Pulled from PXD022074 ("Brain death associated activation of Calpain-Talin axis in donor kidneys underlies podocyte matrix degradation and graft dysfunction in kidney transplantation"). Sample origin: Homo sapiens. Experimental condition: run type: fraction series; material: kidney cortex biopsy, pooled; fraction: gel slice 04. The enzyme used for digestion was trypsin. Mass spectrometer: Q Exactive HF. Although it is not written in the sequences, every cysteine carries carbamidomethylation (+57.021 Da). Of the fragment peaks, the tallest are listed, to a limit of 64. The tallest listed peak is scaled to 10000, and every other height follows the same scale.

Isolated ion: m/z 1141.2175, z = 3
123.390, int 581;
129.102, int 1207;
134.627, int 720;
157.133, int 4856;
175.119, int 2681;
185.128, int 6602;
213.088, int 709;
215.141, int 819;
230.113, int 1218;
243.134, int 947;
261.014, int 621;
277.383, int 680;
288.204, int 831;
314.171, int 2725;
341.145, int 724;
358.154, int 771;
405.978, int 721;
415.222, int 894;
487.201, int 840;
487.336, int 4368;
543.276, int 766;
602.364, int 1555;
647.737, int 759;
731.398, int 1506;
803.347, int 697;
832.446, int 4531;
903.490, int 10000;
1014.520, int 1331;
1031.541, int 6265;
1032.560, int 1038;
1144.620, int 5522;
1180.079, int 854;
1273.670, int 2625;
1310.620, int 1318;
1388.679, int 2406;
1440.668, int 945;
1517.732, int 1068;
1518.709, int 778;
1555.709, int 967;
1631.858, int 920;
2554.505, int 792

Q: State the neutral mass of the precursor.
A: That works out to 3420.631 Da: (m/z − 1.00728) × 3.

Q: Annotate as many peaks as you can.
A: 175.12 y1; 288.20 y2; 487.34 y4; 602.36 y5; 731.40 y6; 832.45 y7; 903.49 y8; 1031.54 y9; 1144.62 y10; 1273.67 y11; 1388.68 y12; 1517.73 y13; 185.13 b2; 314.17 b3; 415.22 b4; 543.28 b5; 803.35 b7; 1014.52 y9-NH3; 157.13 a2; 230.11 internal TQ; 243.13 internal LE; 487.20 internal ELED

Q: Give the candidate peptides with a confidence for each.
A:
- ALETQMEEMKTQLEELEDELQATEDAKLR, secure

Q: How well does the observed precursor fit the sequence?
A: Taking 1141.2165 as the calculated m/z, the error equals +0.9 ppm.

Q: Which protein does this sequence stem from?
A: Myosin-11 (MYH11, P35749), residues 1536 to 1564.

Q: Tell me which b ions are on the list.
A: b2, b3, b4, b5 and b7.